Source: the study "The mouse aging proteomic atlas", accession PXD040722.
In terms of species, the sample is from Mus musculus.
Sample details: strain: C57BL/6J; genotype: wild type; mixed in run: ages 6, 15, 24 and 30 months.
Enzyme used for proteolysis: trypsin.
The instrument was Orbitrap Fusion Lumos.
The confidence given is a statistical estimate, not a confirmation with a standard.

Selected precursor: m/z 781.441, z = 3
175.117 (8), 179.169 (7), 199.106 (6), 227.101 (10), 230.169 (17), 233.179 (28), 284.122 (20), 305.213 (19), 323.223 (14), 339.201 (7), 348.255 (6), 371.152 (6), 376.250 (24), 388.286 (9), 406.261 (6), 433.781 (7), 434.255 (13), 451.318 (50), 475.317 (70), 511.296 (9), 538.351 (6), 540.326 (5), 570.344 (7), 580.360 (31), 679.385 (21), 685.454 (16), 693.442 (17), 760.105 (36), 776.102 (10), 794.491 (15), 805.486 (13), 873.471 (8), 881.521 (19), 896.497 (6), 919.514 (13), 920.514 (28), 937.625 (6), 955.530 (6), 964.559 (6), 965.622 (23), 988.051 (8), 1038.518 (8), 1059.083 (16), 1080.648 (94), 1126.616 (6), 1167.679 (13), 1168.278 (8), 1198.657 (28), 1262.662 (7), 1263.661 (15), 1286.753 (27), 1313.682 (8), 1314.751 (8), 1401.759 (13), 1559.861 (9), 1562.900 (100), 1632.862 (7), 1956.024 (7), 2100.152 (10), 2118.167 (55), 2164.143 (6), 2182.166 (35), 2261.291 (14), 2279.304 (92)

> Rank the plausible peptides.
[+304.2071]-EK[+304.2071]VN[+0.9840]SFM[+15.9949]STLEK[+304.2071] (0.99)

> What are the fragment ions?
305.213 tag ion; 406.261 a1; 433.781 b2++; 434.255 b1; 451.318 y1; 580.360 y2; 693.442 y3; 760.105 prec-CH4SO+++; 794.491 y4; 881.521 y5; 937.625 a3; 964.559 y6-CH4SO; 965.622 b3; 1080.648 b4; 1167.679 b5; 1198.657 y8-CH4SO; 1262.662 y8; 1286.753 a6; 1313.682 y9-CH4SO; 1314.751 b6